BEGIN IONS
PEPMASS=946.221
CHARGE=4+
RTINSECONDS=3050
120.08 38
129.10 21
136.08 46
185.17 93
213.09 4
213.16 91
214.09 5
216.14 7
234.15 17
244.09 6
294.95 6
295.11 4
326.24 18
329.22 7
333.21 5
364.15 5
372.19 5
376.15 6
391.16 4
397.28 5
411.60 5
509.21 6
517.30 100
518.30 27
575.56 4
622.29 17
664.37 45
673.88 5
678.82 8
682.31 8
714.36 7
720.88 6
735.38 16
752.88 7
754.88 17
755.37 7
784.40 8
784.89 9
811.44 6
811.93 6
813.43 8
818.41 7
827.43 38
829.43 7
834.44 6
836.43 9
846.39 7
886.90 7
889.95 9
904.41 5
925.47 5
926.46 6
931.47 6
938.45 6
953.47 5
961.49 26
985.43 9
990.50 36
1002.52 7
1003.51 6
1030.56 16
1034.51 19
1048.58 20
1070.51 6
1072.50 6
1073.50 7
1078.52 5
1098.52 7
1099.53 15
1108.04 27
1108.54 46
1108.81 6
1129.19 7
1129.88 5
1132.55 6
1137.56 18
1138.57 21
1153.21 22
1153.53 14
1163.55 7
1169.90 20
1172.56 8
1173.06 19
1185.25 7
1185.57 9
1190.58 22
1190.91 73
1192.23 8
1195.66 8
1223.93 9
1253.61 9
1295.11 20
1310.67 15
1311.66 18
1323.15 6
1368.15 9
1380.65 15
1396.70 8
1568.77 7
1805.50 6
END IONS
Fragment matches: y2 234.15, y3 333.21, y5 517.30, y6 664.37, y7 827.43, y8 990.50, y9 1137.56, y11 1380.65, y12++ 754.88, y15++ 925.47, y17++ 1034.51, y18++ 1108.04, y19++ 1172.56, y28+++ 1129.19, y30+++ 1190.58, b2 213.16, b3 326.24, b4 397.28, b8 834.44, b10 1048.58, b11 1195.66, b12 1310.67, b14++ 784.40, b23++ 1323.15, b24++ 1396.70, b24+++ 931.47, y1-H2O 129.10, y2-H2O 216.14, y11-NH3++ 682.31, y17-CH4SO++ 1002.52, y18-NH3++ 1099.53, y19-H2O++ 1163.55, b10-H2O 1030.56, b19-NH3++ 1072.50, a2 185.17, DQ internal 244.09, FM[+15.9949] internal 295.11, TFD internal 364.15, KQD internal 372.19, FDQ internal 391.16, Imm-F 120.08, Imm-Y 136.08, y18++ isotope 1108.54, y9 isotope 1138.57, y19++ isotope 1173.06, y30+++ isotope 1190.91, b12 isotope 1311.66
Proposed sequence: IVIAGNHELTFDQEFM[+15.9949]ADLIKQDFYYFPSVSK
Confidence: 0.99
Modifications: oxidation on M16
Formula: C176H257N39O52S
Calculated mass: 3780.8386 Da
Matched intensity: 69%
Backbone bonds with an ion: 20 of 31
Taxon: Homo sapiens

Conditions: Taxon: Homo sapiens. The digesting enzyme was trypsin. Precursor fragmentation: HCD.